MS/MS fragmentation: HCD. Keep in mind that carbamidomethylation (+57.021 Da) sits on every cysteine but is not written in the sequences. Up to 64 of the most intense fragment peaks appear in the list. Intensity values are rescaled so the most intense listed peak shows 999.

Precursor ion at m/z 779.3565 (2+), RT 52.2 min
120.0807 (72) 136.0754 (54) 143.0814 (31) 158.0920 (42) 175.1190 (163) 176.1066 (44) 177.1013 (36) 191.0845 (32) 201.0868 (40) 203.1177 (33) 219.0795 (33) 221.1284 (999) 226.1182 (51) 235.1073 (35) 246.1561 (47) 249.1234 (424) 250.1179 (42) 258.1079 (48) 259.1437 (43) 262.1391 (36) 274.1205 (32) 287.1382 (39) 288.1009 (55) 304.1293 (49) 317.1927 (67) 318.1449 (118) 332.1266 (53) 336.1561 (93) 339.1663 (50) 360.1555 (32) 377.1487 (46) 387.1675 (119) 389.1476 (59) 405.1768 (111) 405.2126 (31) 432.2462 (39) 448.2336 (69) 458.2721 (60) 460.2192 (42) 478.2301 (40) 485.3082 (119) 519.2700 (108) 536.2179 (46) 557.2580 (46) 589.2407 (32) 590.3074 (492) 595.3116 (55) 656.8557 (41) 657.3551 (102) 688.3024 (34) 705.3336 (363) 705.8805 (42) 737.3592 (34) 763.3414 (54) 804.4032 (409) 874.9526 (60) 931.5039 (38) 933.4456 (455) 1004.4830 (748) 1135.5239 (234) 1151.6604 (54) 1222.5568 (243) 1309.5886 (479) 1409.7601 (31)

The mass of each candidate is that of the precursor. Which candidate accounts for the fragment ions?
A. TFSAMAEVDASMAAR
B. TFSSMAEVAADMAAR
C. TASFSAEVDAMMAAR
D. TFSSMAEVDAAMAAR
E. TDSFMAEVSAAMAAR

Selected: D, TFSSMAEVDAAMAAR. Matching b and y ions: 8 for A, 13 for B, 4 for C, 15 for D and 6 for E.

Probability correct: 99%
Peak annotations: 120.0807: imm. F | 143.0814: int. AA | 158.0920: y1-NH3 | 175.1190: y1 | 191.0845: int. SM-CO | 201.0868: int. AE | 219.0795: int. SM | 221.1284: a2 | 235.1073: int. FS | 246.1561: y2 | 249.1234: b2 | 258.1079: int. DAA | 274.1205: int. AAM | 317.1927: y3 | 318.1449: b3-H2O | 332.1266: int. MAE | 336.1561: b3 | 377.1487: int. SSMA | 389.1476: int. DAAM | 405.1768: b4-H2O | 448.2336: y4 | 519.2700: y5 | 536.2179: b5-H2O | 590.3074: y6 | 688.3024: y7-NH3 | 705.3336: y7 | 804.4032: y8 | 933.4456: y9 | 1004.4830: y10 | 1135.5239: y11 | 1222.5568: y12 | 1309.5886: y13